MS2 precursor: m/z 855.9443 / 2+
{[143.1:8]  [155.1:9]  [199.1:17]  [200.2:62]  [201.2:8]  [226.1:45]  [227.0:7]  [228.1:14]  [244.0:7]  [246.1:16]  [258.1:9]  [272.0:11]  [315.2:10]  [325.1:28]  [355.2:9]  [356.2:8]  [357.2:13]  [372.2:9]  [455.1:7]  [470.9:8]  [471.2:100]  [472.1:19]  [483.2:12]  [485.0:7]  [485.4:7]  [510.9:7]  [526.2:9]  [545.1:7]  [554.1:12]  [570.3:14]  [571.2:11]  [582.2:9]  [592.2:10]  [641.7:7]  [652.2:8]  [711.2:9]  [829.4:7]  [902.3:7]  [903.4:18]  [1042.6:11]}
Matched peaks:
246.1,y2
471.2,y4
570.3,y5
228.1,b2
357.2,b3
485.0,b4
1042.6,b8
582.2,b5-NH3
711.2,b6-NH3
200.2,a2
472.1,y4 iso1
Best candidate: [Carbamidomethyl]-GIEQNEQWVVPQVK
Match confidence: moderate
Alternative assignments: none in contention

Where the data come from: Digestion enzyme: trypsin. Fragmentation | HCD. Expect fragment mass errors of up to 0.5 m/z.